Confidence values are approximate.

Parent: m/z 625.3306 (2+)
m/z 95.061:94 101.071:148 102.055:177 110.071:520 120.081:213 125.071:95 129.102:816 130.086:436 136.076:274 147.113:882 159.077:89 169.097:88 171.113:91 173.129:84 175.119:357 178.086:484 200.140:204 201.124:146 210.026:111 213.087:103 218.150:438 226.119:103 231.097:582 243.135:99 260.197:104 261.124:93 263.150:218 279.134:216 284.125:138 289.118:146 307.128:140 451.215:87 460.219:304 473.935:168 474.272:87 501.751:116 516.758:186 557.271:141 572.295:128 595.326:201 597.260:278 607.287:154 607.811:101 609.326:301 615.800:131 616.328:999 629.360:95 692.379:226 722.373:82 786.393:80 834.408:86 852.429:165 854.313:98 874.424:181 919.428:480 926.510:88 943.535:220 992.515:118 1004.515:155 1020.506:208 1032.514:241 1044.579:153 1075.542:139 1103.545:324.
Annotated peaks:
m/z 147.11: y1 +K
m/z 218.15: y2 +A
m/z 629.36: y6
m/z 943.54: y9 +GTR
m/z 1044.58: y10 +T
m/z 307.13: b2 +[Acetyl]-YT
m/z 919.43: b8
m/z 460.22: b8^2
m/z 1032.51: b9 +L
m/z 516.76: b9^2
m/z 1103.55: b10 +A
m/z 129.10: y1-18
m/z 130.09: y1-17
m/z 200.14: y2-18
m/z 201.12: y2-17
m/z 926.51: y9-17
m/z 289.12: b2-18
m/z 451.22: b8-18^2
m/z 178.09: a1
m/z 279.13: a2
m/z 1004.52: a9
m/z 616.33: parent-18^2
m/z 159.08: int(TG)
m/z 136.08: immonium Y
Proposed sequence: [Acetyl]-YTGTRPSNLAK
Match probability: 90%
Chemical formula: C54H88N16O18
Theoretical neutral mass: 1248.6463 Da
Mass error: +0.3 ppm
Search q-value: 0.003
Precursor neutral mass: 1248.647 Da

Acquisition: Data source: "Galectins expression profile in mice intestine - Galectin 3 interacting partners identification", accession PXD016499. The origin of the sample is Mus musculus. The sample: strain: C57BL/6; material: jejunum enterocytes. Digest: trypsin. For these spectra the fragmentation method was HCD.